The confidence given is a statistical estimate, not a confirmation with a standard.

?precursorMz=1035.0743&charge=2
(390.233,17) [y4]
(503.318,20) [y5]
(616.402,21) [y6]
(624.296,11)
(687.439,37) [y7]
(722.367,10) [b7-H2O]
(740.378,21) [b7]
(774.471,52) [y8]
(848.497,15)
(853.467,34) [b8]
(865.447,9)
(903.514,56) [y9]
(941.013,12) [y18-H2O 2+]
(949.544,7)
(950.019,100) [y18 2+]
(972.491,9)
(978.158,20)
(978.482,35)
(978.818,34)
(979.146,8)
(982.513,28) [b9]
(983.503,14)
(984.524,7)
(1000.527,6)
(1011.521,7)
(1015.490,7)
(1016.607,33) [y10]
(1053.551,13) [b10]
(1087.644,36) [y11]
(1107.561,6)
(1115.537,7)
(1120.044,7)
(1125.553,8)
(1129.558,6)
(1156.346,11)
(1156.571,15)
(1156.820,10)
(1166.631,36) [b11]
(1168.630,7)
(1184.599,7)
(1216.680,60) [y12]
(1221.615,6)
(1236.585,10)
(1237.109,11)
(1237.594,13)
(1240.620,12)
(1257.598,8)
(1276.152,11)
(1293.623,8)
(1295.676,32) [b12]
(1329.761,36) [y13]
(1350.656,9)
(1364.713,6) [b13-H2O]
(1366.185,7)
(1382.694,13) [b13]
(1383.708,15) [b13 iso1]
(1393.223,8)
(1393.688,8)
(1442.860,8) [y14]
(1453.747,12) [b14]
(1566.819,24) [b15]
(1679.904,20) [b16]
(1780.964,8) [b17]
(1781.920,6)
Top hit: GIPQ(deam)ETLIEALQ(deam)SAILTAAK, 95%
Formula: C92H157N21O32; Error: +1.8 ppm; Backbone bonds with an ion: 13 of 19

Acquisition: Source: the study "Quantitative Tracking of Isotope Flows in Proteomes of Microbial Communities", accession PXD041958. The sample: organism: acid mine drainage microbial community; material: biofilm; time: time point 0; setting: laboratory bioreactor, 40 °C, aerobic. The protease used was trypsin. Fragmentation was carried out by CID, with LTQ Orbitrap Velos as the instrument.